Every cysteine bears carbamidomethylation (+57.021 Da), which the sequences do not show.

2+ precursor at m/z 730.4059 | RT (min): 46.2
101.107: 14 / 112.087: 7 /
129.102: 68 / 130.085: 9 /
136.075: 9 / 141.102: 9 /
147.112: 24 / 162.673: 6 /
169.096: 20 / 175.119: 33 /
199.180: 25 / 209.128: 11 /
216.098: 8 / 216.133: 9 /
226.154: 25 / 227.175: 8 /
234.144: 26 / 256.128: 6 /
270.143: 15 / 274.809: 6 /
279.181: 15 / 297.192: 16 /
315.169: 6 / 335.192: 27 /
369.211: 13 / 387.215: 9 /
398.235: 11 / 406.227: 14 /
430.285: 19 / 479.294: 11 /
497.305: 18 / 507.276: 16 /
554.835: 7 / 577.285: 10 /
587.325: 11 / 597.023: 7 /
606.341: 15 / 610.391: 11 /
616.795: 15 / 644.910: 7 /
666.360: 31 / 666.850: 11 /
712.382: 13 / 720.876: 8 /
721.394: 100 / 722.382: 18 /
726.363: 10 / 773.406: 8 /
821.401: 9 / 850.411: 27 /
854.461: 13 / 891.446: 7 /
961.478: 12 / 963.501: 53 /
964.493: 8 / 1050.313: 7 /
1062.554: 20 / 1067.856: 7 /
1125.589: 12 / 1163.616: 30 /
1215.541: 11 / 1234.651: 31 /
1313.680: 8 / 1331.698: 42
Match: KPATVIEDVTATSK
Confidence: 99%
Modified residues: none
Elemental formula: C63H110N16O23
Calculated mass: 1458.7930 Da
Explained intensity: 69%
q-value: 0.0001
Order taken from the database: E7-D8
Labelled peaks: 147.112: y1; 234.144: y2; 335.192: y3; 406.227: y4; 507.276: y5; 606.341: y6; 850.411: y8; 963.501: y9; 1062.554: y10; 1163.616: y11; 1234.651: y12; 1331.698: y13; 666.360: y13^2+; 226.154: b2; 297.192: b3; 398.235: b4; 497.305: b5; 610.391: b6; 854.461: b8; 1313.680: b13; 129.102: y1-H2O; 130.085: y1-NH3; 216.133: y2-H2O; 209.128: b2-NH3; 279.181: b3-H2O; 479.294: b5-H2O; 101.107: a1; 721.394: precursor-H2O^2+; 141.102: int(PA-CO); 169.096: int(PA); 270.143: int(PAT); 369.211: int(PATV)

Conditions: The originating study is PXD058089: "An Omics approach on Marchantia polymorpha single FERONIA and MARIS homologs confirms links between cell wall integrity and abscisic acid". The sample was sourced from Marchantia polymorpha. Recorded for this sample: run type: fraction series; material: thallus with rhizoids; pooled conditions: Tak-1, Tak-2, Mpfer-1, Mpmri-1; extract: strong cation exchange fractionation; fraction: SCX fraction 7. Enzyme: trypsin. Instrument: Q Exactive Plus (fragmentation by HCD).